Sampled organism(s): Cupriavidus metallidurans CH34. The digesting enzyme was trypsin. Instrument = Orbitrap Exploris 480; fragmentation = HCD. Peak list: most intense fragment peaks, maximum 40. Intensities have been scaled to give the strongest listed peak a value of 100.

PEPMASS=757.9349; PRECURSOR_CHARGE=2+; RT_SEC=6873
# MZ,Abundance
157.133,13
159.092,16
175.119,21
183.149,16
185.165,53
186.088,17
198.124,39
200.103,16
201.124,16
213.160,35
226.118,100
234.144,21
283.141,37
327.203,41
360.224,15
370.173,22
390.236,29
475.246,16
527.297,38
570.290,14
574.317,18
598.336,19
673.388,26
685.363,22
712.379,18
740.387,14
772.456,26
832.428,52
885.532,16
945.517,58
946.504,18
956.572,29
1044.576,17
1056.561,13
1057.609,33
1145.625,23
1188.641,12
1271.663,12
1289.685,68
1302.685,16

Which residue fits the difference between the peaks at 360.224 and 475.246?
Peak-to-peak difference 115.022; matches aspartate (D), residue mass 115.027.

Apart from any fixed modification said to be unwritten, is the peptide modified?
Negative.

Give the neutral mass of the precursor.
Neutral mass: 1513.855 Da; formula: (m/z − 1.00728) × 2.

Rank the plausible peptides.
{"IVNMTALVVVDAAAK": "99%"}

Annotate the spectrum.
a2 185.165, b3 327.203, b2 213.160, y11 1057.609, y10 956.572, y7 673.388, y8 772.456, y6 574.317, y9 885.532, y5 475.246, y13 1302.685, y2-NH3 201.124, y4 360.224